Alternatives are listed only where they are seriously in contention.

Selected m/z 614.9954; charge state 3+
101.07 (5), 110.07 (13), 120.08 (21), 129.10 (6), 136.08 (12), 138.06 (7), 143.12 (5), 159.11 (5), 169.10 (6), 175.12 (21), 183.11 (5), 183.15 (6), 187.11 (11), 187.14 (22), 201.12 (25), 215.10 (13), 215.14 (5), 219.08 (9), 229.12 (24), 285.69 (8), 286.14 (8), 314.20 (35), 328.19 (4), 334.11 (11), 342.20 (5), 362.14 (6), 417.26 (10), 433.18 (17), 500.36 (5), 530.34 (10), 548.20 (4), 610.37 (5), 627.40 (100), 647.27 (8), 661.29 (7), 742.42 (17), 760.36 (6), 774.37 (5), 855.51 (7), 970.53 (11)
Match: VDAM[Oxidation]VDLLDLDPLK[GG]R, probability 0.99
PTMs: oxidation on M4 and a diglycine remnant of ubiquitin on K14
Theoretical neutral mass: 1841.9557 Da
Error: +4.7 ppm
Explained intensity: 71%
Bonds covered: 12 of 14
Observed mass: 1841.964 Da
Order not shown by the fragments: V1-D2, V5-D6
Fragment assignments: 175.12 (y1); 187.11 (a2); 201.12 (int(DL-CO)); 215.10 (b2); 219.08 (int(AM[Oxidation])); 229.12 (int(DL)); 286.14 (b3); 314.20 (y4²⁺); 328.19 (int(VDL)); 334.11 (int(DAM[Oxidation])); 342.20 (int(DLL)); 362.14 (int(M[Oxidation]VD)); 417.26 (y2); 433.18 (b4); 530.34 (y3); 610.37 (y4-NH3); 627.40 (y4); 647.27 (b6); 742.42 (y5); 760.36 (b7); 855.51 (y6); 970.53 (y7)

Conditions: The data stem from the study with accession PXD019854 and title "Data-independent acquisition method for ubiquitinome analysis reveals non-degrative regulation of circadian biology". The material is from Homo sapiens. Lysis in SDC buffer, reduction/alkylation, trypsin/LysC digestion; basic reversed-phase fractionation into 96 fractions concatenated into pools; K-ε-GG antibody diGly enrichment; nanoLC (50 cm C18) on Q Exactive HF-X, DDA Top12 HCD for library. Experimental condition: strain: U2OS; material: cells; treatment: MG132 (proteasome inhibitor); dose: 10 µM; time: 4 h; medium: DMEM with 10% fetal bovine serum; extract: diGly (K-ε-GG) antibody enrichment; fraction: pool P2. Enzyme used for proteolysis: trypsin. Fragmentation | HCD.